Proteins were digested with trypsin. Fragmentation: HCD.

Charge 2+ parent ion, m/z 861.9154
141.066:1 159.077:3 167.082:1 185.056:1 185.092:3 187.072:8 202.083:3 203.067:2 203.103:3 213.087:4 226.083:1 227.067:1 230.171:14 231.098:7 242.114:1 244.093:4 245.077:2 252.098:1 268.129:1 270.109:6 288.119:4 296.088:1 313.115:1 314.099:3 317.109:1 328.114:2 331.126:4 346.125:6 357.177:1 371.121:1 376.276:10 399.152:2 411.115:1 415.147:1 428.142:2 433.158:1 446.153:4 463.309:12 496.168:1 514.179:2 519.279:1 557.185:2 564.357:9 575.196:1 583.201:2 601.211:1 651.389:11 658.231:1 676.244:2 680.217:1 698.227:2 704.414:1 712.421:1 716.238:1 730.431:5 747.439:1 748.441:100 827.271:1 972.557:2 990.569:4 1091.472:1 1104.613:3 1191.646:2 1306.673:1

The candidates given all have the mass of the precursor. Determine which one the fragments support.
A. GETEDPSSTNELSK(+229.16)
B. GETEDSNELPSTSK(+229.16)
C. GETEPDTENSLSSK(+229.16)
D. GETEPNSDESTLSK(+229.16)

Answer: B (GETEDSNELPSTSK(+229.16)).

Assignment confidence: 99%
Peak annotations: 376.28 y1; 463.31 y2; 564.36 y3; 651.39 y4; 748.44 y5; 990.57 y7; 1104.61 y8; 1191.65 y9; 1306.67 y10; 187.07 b2; 288.12 b3; 730.43 y5-H2O; 972.56 y7-H2O; 270.11 b3-H2O; 399.15 b4-H2O; 514.18 b5-H2O; 601.21 b6-H2O; 716.24 b7-NH3; 159.08 a2; 167.08 int. PS-H2O; 185.06 int. DS-H2O; 185.09 int. PS; 202.08 int. SN; 203.07 int. DS; 203.10 int. ET-CO; 213.09 int. ET-H2O; 226.08 int. NE-H2O; 227.07 int. ED-H2O; 231.10 int. ET; 244.09 int. NE; 245.08 int. ED; 313.12 int. SNE-H2O; 317.11 int. DSN; 328.11 int. TED-H2O; 331.13 int. SNE; 346.13 int. TED; 357.18 int. NEL; 433.16 int. TEDS; 446.15 int. EDSN; 230.17 cleaved tag